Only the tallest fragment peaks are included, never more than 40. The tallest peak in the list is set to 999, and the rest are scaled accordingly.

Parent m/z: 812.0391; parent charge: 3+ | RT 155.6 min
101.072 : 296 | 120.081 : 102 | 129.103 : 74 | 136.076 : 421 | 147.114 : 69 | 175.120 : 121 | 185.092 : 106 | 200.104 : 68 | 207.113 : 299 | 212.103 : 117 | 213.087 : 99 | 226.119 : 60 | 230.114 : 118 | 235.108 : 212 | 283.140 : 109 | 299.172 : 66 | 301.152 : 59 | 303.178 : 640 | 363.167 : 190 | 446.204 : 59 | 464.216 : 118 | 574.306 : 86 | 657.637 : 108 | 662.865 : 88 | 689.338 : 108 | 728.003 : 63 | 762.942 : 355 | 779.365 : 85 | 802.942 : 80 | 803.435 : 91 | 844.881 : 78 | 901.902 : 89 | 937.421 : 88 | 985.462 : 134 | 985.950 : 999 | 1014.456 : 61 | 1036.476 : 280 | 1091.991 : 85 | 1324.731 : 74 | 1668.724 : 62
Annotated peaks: 985.950 (y16 2+); 303.178 (y2); 136.076 (immonium Y); 207.113 (a2); 101.072 (immonium Q); 1036.476 (y17 2+); 235.108 (b2); 363.167 (b3); 175.120 (y1); 464.216 (b4); 230.114 (int(QT)); 212.103 (int(QT-H2O)); 283.140 (int(PAN)); 689.338 (y5); 120.081 (immonium F); 901.902 (y14 2+); 937.421 (y15 2+); 574.306 (y4); 779.365 (y12 2+); 1091.991 (y18-NH3 2+); 844.881 (y13 2+); 200.104 (int(AQ)); 301.152 (int(AQT)); 446.204 (b4-H2O)
Peptide matches: {"YAQTPANMFYIVAC[Carbamidomethyl]DN[Deamidated]RDQR": "99%"}
Modified residues: carbamidomethylation on C14 and deamidation on N16 | Formula: C104H156N30O34S2 | Calculated monoisotopic mass: 2433.0842 Da | Precursor mass error: +4.6 ppm | Explained intensity: 75% | Backbone bonds with an ion: 11 of 19 | From protein: Non-secretory ribonuclease (RNASE2, P10153) | Location: 125-144 | Taxon: Homo sapiens

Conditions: Origin (species): Homo sapiens. Protease: trypsin. Fragmentation | HCD.